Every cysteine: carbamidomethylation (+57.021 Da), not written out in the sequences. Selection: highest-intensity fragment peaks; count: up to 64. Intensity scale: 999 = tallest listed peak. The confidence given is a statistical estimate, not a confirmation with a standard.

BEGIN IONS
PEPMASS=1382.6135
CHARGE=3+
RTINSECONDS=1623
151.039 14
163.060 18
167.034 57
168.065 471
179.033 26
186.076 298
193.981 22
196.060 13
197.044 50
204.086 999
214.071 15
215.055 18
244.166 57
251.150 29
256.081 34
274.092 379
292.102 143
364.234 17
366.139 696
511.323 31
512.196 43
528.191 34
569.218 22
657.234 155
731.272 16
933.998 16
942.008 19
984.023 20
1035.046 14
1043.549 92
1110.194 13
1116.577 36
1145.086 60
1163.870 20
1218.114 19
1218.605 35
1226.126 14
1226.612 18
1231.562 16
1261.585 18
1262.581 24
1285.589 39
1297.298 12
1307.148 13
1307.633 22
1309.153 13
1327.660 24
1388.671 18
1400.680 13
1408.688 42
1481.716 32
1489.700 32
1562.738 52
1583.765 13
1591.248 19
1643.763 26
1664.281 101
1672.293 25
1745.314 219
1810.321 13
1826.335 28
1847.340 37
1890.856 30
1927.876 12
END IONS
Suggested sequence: LHINHNN[Glycan:HexNAc5Hex5Fuc1NeuAc1]LTESVGPLPK [0.90]
Theoretical neutral mass: 4144.8204 Da
Precursor mass error: -0.4 ppm
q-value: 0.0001
Neutral mass: 4144.819 Da
Ions assigned:
ion	m/z
y2	244.166
y5	511.323
b2	251.150
b3	364.234
HexNAc-2H2O oxonium	168.065
HexNAc-H2O oxonium	186.076
HexNAc oxonium	204.086
NeuAc-H2O oxonium	274.092
NeuAc oxonium	292.102
HexHexNAc oxonium	366.139
HexHexNAcFuc oxonium	512.196
Hex2HexNAc oxonium	528.191
HexHexNAcNeuAc oxonium	657.234
Y0(2+)	942.008
Y1(2+)	1043.549
Y1+Fuc(2+)	1116.577
Y2(2+)	1145.086
Y2+Fuc(2+)	1218.114
Y3(2+)	1226.126
Y4(2+)	1307.148
Y2+Fuc(2+) 13C	1218.605

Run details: Peptides were produced with trypsin as the protease. How were the ions fragmented? By HCD.